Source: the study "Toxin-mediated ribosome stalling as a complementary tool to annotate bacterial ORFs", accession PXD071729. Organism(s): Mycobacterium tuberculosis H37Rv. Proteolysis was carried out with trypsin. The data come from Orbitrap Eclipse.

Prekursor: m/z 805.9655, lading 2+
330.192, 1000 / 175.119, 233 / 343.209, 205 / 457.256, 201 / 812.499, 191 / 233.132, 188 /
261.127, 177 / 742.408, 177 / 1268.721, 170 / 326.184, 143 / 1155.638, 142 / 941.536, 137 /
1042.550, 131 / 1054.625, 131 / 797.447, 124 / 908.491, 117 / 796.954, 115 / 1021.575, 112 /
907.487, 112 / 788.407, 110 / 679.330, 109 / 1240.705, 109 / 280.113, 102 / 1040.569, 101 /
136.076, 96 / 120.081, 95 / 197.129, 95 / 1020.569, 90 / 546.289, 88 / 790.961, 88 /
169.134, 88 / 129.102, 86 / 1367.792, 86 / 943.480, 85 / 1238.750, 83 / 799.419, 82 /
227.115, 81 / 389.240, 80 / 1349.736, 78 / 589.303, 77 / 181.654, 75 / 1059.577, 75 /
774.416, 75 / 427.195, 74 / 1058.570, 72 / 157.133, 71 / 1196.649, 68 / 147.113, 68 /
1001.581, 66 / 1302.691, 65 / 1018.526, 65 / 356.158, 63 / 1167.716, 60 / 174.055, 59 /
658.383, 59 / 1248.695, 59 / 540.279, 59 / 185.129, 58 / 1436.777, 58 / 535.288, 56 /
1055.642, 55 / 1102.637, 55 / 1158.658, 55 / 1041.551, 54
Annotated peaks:
y1 +R 175.119
y3 +PA 343.209
y8 812.499
y9 +E 941.536
y10 +I 1054.625
y11 +L 1167.716
y12 +A 1238.750
y13 +E 1367.792
b9 943.480
b10 +V 1042.550
b11 +L 1155.638
b12 +I 1268.721
y3-NH3 326.184
b2-NH3 227.115
b3-NH3 356.158
b4-NH3 427.195
b5-NH3 540.279
p-H2O 2+ 796.954
p-NH3 2+ 797.447
Match: SREALIESGVLIPAR - high
Mods: none | Theoretical neutral mass: 1609.9152 Da | Precursor error: +0.8 ppm | Bonds covered: 11 of 14 | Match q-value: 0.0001 | From protein: Antitoxin VapB47 (vapB47, P9WF23) | Order taken from the database: S1-R2, S8-G9, P13-A14